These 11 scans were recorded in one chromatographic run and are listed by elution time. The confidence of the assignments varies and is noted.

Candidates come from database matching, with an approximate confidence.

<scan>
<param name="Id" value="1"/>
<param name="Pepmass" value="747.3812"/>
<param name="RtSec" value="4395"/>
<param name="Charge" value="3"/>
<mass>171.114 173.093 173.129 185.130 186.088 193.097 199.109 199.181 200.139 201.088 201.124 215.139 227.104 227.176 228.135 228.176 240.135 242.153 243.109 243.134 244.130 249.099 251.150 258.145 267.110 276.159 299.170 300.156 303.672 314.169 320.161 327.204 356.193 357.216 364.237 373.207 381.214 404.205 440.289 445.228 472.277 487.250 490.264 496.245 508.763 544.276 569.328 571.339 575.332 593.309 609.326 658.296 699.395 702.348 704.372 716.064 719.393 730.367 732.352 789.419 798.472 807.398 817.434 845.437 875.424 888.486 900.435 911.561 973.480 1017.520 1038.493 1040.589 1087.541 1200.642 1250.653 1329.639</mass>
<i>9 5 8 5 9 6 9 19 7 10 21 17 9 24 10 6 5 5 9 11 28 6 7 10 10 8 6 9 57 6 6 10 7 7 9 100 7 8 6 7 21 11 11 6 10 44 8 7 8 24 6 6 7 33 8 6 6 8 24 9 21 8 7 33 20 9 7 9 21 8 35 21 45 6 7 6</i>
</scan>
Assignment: LLHEHGSLEAIYEHIDSFK with an M+2 precursor
Chance of being right: 0.99
Mods: none; Molecular formula: C102H152N26O31; Cleavages seen: 9 of 18; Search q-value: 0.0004
Assignments: a2 (199.18); b2 (227.18); internal GSL-H2O (240.14); internal GSL (258.15); internal LEA (314.17); b3 (364.24); y3 (381.21); y4 (496.25); b9++ (508.76); b10++ (544.28); y5 (609.33); y7 (875.42); y8 (1038.49); b10 (1087.54); b11 (1200.64)

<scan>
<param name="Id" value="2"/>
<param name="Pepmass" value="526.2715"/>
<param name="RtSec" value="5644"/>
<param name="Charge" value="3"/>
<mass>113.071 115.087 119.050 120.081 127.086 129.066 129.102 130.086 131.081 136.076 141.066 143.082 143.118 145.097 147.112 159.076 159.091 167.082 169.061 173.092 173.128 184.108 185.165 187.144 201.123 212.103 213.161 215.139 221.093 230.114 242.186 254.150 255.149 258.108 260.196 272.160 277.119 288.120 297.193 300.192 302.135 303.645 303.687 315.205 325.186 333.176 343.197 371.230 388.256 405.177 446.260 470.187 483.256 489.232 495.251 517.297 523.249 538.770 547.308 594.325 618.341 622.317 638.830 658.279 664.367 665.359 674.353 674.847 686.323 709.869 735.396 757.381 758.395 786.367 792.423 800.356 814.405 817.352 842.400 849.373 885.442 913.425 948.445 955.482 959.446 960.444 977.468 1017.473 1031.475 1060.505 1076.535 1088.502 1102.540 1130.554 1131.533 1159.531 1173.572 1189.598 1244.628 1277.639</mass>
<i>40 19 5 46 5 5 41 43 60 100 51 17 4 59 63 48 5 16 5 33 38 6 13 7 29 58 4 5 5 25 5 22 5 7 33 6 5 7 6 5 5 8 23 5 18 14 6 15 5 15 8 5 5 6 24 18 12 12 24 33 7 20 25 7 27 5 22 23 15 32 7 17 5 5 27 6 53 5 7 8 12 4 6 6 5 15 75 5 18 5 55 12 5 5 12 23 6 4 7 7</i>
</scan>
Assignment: unassigned

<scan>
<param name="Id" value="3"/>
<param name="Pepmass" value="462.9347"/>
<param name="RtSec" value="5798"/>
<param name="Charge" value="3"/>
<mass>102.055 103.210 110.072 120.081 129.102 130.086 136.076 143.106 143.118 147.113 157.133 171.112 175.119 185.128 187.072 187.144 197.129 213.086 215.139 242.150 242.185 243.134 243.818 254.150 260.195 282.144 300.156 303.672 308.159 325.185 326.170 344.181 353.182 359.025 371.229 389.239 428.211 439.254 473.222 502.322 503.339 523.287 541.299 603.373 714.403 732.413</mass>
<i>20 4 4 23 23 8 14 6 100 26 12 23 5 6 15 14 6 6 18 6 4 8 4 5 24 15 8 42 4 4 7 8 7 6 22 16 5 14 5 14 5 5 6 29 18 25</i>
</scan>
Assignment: GIEGLAIETIELK with an M+1 precursor
Chance of being right: 0.99
Mods: none; Molecular formula: C62H108N14O21; Cleavages seen: 9 of 12; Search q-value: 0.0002
Assignments: immonium E (102.06); y1-H2O (129.10); y1-NH3 (130.09); a2 (143.12); y1 (147.11); internal LA-CO (157.13); b2 (171.11); internal LA (185.13); internal EG (187.07); internal TI-CO (187.14); internal TI-H2O (197.13); internal TI (215.14); internal GLA (242.15); y2-H2O (242.19); internal IE (243.13); y2 (260.20); b3-H2O (282.14); b3 (300.16); internal IET-H2O (326.17); internal IET (344.18); y3-H2O (371.23); y3 (389.24); internal ETIE (473.22); y4 (502.32); b6-H2O (523.29); b6 (541.30); y5 (603.37); y6-H2O (714.40); y6 (732.41)

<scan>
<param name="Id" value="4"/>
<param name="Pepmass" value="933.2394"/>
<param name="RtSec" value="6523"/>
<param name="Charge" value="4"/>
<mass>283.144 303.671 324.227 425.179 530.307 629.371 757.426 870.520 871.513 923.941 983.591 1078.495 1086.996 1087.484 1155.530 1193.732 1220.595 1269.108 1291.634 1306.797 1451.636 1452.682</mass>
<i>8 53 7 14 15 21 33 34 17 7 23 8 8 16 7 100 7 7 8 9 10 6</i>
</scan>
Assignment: YFNVAGAKPDGSIGEDHSPETHLLPIILQVAQGVR with an M+1 precursor
Chance of being right: 0.90
Mods: none; Molecular formula: C167H262N46O51; Cleavages seen: 10 of 34; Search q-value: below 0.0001
Assignments: a2 (283.14); internal LLP (324.23); b3 (425.18); y5 (530.31); y6 (629.37); y7 (757.43); y8 (870.52); y9 (983.59); b21-NH3++ (1078.50); b21++ (1087.00); b22++ (1155.53); y11 (1193.73); y12 (1306.80)

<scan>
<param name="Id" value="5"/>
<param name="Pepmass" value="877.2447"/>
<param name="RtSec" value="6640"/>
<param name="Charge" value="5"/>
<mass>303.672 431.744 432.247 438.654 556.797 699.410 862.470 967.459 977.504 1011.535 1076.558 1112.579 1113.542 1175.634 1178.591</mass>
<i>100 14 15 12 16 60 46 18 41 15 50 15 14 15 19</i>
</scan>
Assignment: LADEQEAEIEALLDAKEDDLPRPSAQGLGMVVDYPEGLRK with an M+1 precursor
Chance of being right: 0.55
Assignments: y7++ (431.74); y7++ isotope (432.25); y6 (699.41); y7 (862.47); y8 (977.50); y9 (1076.56); y10 (1175.63)

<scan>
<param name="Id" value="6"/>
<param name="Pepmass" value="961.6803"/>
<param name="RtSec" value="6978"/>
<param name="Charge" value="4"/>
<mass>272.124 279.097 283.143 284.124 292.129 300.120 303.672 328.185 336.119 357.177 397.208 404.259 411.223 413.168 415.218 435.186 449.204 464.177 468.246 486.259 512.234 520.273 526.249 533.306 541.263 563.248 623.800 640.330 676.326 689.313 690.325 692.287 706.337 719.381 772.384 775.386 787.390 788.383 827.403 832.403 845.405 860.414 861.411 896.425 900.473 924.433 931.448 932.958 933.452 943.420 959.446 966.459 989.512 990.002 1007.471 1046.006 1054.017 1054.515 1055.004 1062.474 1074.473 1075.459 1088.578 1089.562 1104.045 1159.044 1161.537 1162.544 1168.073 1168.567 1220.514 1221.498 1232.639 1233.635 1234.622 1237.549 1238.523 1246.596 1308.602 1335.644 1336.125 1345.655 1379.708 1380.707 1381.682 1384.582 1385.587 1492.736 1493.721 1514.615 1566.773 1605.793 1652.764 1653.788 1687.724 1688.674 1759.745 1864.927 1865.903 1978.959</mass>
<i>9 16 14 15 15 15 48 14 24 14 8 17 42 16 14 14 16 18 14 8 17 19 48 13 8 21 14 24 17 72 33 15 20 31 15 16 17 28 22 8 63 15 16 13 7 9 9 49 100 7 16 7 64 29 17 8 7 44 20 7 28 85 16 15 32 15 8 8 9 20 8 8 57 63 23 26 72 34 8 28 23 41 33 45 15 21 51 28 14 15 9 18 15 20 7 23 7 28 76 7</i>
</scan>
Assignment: AIETAGYKPGEEVFLGFDC(+57.02)ASSEFYDN(+0.98)GVYDYTK
Chance of being right: 0.60
Assignments: internal N(+0.98)GV (272.12); internal PGE (284.12); internal AGY (292.13); b4-H2O (397.21); y3 (411.22); internal PGEE (413.17); b4 (415.22); internal N(+0.98)GVY (435.19); b5-H2O (468.25); b5 (486.26); internal PGEEV (512.23); y4 (526.25); b12++ (623.80); y5 (689.31); b7 (706.34); y6 (788.38); y7-H2O (827.40); y7 (845.41); y8-NH3 (943.42); y9 (1075.46); y32+++ (1220.51); y10-NH3 (1221.50); y10 (1238.52); b12 (1246.60); b13 (1345.66); y11 (1385.59); b14 (1492.74); y12 (1514.62); b15 (1605.79); y14 (1688.67); y15 (1759.75)

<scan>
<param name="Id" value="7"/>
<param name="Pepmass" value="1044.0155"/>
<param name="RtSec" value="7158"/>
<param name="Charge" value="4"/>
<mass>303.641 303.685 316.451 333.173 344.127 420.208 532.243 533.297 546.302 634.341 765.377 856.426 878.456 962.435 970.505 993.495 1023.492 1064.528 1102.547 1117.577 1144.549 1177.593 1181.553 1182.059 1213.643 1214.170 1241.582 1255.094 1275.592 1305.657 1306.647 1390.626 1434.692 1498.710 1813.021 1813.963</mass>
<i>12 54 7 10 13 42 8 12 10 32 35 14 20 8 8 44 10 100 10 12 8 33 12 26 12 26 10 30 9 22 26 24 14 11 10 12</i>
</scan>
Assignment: VAYENTHFALEN(+0.98)GFRPVVGTTGFTQEQIADLMTLSADK with an M+1 precursor
Chance of being right: 0.90
Mods: deamidation on N12; Molecular formula: C185H283N47O61S; Cleavages seen: 18 of 37
Assignments: y3 (333.17); y4 (420.21); y5 (533.30); y6 (634.34); y7 (765.38); y8 (878.46); b8 (962.44); y9 (993.50); b18++ (1023.49); y10 (1064.53); b20++ (1102.55); b21-NH3++ (1144.55); y11 (1177.59); b22++ (1181.55); b22++ isotope (1182.06); b23++ (1255.09); b11 (1275.59); y12 (1305.66); b12 (1390.63); y13 (1434.69)

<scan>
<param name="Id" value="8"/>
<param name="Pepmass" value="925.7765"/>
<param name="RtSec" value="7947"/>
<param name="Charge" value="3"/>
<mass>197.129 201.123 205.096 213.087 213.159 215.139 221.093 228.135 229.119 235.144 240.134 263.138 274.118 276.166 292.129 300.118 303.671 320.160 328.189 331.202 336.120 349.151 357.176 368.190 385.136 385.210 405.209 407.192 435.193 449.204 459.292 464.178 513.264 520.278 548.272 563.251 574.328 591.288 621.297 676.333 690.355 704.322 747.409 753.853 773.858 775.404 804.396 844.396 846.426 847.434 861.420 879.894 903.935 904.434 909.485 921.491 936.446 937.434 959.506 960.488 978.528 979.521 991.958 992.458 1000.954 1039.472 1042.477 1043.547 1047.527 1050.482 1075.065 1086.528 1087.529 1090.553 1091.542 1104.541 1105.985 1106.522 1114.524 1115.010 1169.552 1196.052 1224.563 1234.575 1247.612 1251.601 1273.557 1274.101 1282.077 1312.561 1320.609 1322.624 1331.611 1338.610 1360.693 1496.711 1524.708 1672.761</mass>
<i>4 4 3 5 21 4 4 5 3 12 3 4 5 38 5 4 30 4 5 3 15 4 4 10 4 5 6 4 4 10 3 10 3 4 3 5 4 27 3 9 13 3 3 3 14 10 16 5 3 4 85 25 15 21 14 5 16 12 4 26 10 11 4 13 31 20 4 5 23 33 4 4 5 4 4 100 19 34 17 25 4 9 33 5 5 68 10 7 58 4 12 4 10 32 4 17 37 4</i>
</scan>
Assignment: IVDGYQVELPDSWFGSVGNVWETR plus a sodium ion in place of a proton (+21.982 Da), site not determined
Chance of being right: 0.90
Assignments: internal VE-CO (201.12); internal FG (205.10); b2 (213.16); internal GY (221.09); internal QV (228.14); internal VE (229.12); internal SW (274.12); y2 (276.17); internal YQ (292.13); b3 (328.19); internal DGY (336.12); internal GYQ (349.15); internal QVE (357.18); b4 (385.21); y3 (405.21); internal DGYQ (464.18); a5 (520.28); b5 (548.27); y4 (591.29); b6 (676.33); y5 (690.36); y13-H2O++ (753.85); b7 (775.40); y6 (804.40); y7-NH3 (844.40); y7 (861.42); y15++ (879.89); b8 (904.43); y16++ (936.45); y8 (960.49); y17-H2O++ (991.96); y17-NH3++ (992.46); y17++ (1000.95); y9 (1047.53); y18++ (1050.48); y10-H2O (1086.53); y10-NH3 (1087.53); y10 (1104.54); y19++ (1114.52); y20++ (1196.05); y21++ (1224.56); b11-NH3 (1234.58); b11 (1251.60); y22-NH3++ (1273.56); y22++ (1282.08); b12-H2O (1320.61); y23-H2O++ (1322.62); y23++ (1331.61); b12 (1338.61); a13 (1496.71); b13 (1524.71)

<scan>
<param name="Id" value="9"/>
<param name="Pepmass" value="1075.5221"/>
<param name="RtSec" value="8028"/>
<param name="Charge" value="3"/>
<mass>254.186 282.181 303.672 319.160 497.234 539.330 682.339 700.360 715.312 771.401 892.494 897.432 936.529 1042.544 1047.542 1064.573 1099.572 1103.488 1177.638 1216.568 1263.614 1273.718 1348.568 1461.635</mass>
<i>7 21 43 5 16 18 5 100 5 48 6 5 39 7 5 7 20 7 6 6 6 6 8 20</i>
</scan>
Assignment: NMPGSVIAM(+15.99)ANMDIPAIFAYGGTIAPGNLDGK with an M+2 precursor
Chance of being right: 0.25
Next best: NM(+15.99)PGSVIAMANMDIPAIFAYGGTIAPGNLDGK with an M+2 precursor (0.15); NMPGSVIAMANM(+15.99)DIPAIFAYGGTIAPGNLDGK with an M+2 precursor (0.15)
The site of the modification is ambiguous.
Assignments under the best match: internal IPA (282.18); y3 (319.16); internal PGNLD (497.23); y7 (700.36); y8 (771.40); y11 (1042.54); y12 (1099.57); b13 (1348.57)

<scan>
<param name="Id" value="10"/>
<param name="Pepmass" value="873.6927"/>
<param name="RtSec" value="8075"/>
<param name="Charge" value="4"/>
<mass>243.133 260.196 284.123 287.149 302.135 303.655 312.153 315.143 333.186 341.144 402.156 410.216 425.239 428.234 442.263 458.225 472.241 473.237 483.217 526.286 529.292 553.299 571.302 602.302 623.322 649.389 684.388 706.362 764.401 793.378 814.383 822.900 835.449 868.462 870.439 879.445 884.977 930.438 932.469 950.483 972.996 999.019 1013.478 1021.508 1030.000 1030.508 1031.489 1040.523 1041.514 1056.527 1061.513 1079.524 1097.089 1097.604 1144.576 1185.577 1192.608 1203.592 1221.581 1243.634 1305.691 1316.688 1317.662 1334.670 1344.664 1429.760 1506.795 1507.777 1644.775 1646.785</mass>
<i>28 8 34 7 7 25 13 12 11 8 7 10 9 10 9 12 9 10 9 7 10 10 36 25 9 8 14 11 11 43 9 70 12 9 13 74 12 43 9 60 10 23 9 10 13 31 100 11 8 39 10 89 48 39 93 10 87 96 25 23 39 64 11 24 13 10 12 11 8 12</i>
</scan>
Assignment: IETGAVLTN(+0.98)GTYIVDSVIGENTVITHSMIEASR
Chance of being right: 0.90
Mods: deamidation on N9; Molecular formula: C150H247N39O54S; Precursor mass error: -2.4 ppm; Cleavages seen: 17 of 32
Assignments: b2 (243.13); internal VDS-H2O (284.12); internal VDS (302.14); y3 (333.19); internal GENT (402.16); b5 (472.24); b6-H2O (553.30); b6 (571.30); b7 (684.39); y6 (706.36); y7 (793.38); y15-NH3++ (814.38); y15++ (822.90); y16-H2O++ (870.44); y16++ (879.45); y8 (930.44); y9-H2O (1013.48); y19-NH3++ (1021.51); y19++ (1030.00); y19++ isotope (1030.51); y9 (1031.49); b11-H2O (1040.52); b11-NH3 (1041.51); y20++ (1079.52); y10 (1144.58); b12-H2O (1203.59); b12 (1221.58); y11 (1243.63); b13-H2O (1316.69); b13-NH3 (1317.66); b13 (1334.67); y12 (1344.66); y15 (1644.78)

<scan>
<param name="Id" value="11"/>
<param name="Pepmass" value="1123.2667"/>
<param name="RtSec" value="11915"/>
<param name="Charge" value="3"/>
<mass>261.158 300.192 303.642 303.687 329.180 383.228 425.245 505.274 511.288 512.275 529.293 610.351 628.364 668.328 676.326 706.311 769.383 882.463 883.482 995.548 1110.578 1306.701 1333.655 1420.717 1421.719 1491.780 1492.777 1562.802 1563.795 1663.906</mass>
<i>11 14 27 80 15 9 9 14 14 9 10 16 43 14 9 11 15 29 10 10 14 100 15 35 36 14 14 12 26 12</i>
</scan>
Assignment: SIVTQVIESGFN(+0.98)GIFLVAANPVDILTYATWK
Chance of being right: 0.60
Next best: SIVTQVIESGFNGIFLVAAN(+0.98)PVDILTYATWK (0.25)
The site of the modification is ambiguous.
Assignments under the best match: internal IF (261.16); b3 (300.19); internal VTQ (329.18); b4-H2O (383.23); y4 (505.27); b5-H2O (511.29); b5-NH3 (512.28); b5 (529.29); b6-H2O (610.35); b6 (628.36); y5 (668.33); y6 (769.38); y7 (882.46); y8 (995.55); y9 (1110.58); y11 (1306.70); b13 (1333.66); y12 (1420.72); y12 isotope (1421.72); y13 (1491.78); y13 isotope (1492.78); y14 (1562.80)

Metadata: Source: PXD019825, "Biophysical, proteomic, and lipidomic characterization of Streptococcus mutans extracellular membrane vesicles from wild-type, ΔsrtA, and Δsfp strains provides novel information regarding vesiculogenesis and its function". Biological source: Streptococcus mutans serotype C. Sample details: material: cytoplasmic membrane; medium: Terleckyj defined medium; genotype: wild type. The protein sample was treated with trypsin for digestion. The spectra were recorded on Q Exactive HF.